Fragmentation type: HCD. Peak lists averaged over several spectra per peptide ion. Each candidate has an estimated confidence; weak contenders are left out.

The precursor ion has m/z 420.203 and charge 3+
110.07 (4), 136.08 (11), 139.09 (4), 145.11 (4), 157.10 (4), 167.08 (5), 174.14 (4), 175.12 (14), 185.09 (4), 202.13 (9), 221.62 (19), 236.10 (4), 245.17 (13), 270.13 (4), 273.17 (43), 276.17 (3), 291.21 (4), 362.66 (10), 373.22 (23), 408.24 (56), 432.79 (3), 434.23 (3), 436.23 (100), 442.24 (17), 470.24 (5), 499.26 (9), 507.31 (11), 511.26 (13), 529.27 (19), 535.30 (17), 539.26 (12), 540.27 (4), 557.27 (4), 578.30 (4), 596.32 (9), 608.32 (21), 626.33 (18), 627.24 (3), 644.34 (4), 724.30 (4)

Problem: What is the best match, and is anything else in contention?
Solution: {"(itraq4)-GAYVPSS(ph)PTR": 0.98}

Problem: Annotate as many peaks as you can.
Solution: 175.12 (y1), 276.17 (y2), 373.22 (y3), 724.30 (y6), 362.66 (y6++), 202.13 (b1), 273.17 (b2), 436.23 (b3), 535.30 (b4), 442.24 (y4-H3PO4), 221.62 (y4-H3PO4++), 529.27 (y5-H3PO4), 626.33 (y6-H3PO4), 174.14 (a1), 245.17 (a2), 408.24 (a3), 507.31 (a4), 157.10 (internal PS-CO), 167.08 (internal PS-H2O), 185.09 (internal PS), 136.08 (imm. Y), 145.11 (cleaved tag)